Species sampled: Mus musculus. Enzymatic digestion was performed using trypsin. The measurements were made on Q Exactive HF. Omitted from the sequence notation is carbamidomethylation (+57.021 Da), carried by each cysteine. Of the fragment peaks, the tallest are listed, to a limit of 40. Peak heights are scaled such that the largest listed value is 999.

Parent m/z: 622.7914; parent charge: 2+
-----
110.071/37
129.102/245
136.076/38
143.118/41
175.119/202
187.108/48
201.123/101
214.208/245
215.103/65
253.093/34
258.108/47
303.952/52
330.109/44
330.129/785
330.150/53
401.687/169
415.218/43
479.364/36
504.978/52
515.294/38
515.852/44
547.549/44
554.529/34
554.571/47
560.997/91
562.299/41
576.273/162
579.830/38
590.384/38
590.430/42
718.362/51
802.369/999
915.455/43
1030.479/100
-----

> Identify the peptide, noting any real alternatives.
VDDLPEGTQDR - 99%

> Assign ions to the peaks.
175.119 -> y1, 187.108 -> a2, 215.103 -> b2, 330.129 -> b3, 401.687 -> y7^2+, 576.273 -> y5, 802.369 -> y7, 915.455 -> y8, 1030.479 -> y9

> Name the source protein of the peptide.
Sister chromatid cohesion protein DCC1 (DSCC1, Q14AI0), residues 333 to 343.

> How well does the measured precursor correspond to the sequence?
Theoretical m/z = 622.7913, thus error = +0.2 ppm.